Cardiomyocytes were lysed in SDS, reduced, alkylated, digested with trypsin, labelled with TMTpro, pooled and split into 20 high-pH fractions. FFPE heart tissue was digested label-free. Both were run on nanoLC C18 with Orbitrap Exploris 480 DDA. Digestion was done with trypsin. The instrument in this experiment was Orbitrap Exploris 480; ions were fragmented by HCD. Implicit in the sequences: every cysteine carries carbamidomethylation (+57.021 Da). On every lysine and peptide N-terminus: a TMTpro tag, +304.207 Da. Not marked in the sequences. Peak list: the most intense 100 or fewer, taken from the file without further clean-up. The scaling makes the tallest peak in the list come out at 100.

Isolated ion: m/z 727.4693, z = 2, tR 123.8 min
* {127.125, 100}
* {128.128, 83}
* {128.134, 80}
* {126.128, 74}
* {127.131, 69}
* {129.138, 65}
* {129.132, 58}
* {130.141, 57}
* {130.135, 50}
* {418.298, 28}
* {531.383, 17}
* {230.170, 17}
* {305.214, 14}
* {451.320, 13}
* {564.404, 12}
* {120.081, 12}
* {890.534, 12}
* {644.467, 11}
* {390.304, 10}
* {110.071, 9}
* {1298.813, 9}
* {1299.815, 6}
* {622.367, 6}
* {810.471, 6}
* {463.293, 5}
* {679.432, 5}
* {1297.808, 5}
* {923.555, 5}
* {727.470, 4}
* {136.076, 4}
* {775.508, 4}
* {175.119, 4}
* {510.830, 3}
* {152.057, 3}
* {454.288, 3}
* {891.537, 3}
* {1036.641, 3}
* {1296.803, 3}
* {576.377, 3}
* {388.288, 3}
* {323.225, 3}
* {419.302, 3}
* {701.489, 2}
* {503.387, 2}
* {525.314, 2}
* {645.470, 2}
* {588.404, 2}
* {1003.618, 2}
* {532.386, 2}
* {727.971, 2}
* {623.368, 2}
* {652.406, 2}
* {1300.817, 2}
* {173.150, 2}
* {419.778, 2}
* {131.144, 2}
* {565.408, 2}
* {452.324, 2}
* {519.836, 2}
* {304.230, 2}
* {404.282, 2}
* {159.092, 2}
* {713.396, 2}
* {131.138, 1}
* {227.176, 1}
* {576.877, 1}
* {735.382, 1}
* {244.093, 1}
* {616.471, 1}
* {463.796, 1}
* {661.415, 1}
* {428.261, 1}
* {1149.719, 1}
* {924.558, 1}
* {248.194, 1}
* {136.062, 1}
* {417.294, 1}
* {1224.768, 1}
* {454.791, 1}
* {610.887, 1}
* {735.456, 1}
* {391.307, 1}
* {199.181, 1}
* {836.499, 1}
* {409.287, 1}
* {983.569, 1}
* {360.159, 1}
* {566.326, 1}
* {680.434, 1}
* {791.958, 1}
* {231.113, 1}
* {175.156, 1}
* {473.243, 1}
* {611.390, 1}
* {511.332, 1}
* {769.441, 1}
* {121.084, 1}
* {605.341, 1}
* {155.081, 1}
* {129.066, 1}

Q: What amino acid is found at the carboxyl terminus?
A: Lysine, K.

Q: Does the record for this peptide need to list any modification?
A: Modifications to report: none.

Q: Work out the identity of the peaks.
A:
451.320 y1
564.404 y2
679.432 y3
810.471 y4
923.555 y5
1036.641 y6
418.298 b1
531.383 b2
644.467 b3
775.508 b4
890.534 b5
1003.618 b6
661.415 y3-H2O
390.304 a1
503.387 a2
616.471 a3
727.470 precursor^2+
199.181 int IL-CO
227.176 int IL
360.159 int LMD
473.243 int ILMD
305.214 intact tag
126.128 reporter
127.125 reporter
127.131 reporter
128.128 reporter
128.134 reporter
129.132 reporter
129.138 reporter
130.135 reporter
130.141 reporter
131.138 reporter
131.144 reporter
391.307 a1 iso1
419.302 b1 iso1
452.324 y1 iso1
532.386 b2 iso1
565.408 y2 iso1
645.470 b3 iso1
680.434 y3 iso1
727.971 precursor^2+ iso1
891.537 b5 iso1
924.558 y5 iso1

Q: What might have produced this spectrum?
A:
- LILMDLK, 0.99

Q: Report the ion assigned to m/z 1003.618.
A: m/z 1003.618 represents b6, namely the first 6 residues (LILMDL), charge 1+.

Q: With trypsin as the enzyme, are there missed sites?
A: There are none.